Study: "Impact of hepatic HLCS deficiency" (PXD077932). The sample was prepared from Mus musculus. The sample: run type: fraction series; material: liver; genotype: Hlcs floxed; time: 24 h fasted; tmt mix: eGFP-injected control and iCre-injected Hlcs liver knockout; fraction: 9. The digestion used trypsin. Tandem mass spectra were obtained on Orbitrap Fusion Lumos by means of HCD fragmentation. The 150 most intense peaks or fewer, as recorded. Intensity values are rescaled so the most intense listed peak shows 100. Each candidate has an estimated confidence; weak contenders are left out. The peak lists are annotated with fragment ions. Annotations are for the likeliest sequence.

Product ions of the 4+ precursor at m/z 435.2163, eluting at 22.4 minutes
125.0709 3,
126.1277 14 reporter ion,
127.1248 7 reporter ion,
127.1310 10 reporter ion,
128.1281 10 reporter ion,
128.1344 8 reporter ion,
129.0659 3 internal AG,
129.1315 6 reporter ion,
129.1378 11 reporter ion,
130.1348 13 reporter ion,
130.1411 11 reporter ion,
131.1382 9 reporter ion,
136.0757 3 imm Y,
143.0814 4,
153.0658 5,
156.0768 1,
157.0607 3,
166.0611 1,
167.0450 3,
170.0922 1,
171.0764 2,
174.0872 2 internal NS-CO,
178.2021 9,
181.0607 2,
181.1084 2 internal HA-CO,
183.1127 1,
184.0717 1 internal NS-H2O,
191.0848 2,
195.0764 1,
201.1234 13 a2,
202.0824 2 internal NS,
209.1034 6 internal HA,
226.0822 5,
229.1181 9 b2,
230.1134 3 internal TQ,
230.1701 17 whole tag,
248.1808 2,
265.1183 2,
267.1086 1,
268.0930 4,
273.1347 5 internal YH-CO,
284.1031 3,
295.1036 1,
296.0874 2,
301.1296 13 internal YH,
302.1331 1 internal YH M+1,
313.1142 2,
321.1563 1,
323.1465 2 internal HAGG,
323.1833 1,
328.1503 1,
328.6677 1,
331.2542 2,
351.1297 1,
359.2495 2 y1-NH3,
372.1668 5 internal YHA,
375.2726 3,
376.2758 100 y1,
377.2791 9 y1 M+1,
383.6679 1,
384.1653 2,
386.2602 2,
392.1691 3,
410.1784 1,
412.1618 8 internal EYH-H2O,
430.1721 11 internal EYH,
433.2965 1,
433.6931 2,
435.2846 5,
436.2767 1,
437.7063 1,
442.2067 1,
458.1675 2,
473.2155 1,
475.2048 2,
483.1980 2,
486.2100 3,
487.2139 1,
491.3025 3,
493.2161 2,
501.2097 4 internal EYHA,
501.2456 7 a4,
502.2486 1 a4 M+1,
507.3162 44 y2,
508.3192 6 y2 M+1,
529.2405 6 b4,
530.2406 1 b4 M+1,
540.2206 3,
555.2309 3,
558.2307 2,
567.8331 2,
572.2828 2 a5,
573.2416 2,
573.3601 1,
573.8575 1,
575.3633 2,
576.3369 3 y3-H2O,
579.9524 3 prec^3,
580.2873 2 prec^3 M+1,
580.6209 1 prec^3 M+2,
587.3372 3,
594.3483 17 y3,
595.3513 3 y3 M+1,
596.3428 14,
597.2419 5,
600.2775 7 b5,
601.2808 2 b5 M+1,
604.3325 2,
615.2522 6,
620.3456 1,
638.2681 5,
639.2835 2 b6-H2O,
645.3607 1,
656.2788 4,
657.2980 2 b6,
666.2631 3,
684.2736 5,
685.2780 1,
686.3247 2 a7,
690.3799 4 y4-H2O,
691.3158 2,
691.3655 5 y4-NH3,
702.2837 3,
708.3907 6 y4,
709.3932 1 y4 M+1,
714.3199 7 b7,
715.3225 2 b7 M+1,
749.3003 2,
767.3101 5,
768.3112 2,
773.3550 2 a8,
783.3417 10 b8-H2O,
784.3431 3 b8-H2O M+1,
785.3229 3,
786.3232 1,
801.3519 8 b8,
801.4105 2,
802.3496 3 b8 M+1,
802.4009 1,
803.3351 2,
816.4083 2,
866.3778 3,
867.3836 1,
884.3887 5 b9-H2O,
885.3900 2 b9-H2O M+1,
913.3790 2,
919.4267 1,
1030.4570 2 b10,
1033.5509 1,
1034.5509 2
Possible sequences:
* VEYHAGGSTQNSMK[TMT6plex] (confidence 99%)
Modifications: a TMT 6/10/11-plex tag on K14 | Theoretical neutral mass: 1736.8355 Da | Intensity explained: 70% | From protein: Adenosine kinase (Adk, P55264) | Location: 74-87 | Species: Mus musculus | Neutral mass: 1736.836 Da | Order taken from the database: V1-E2, Y3-H4, T9-Q10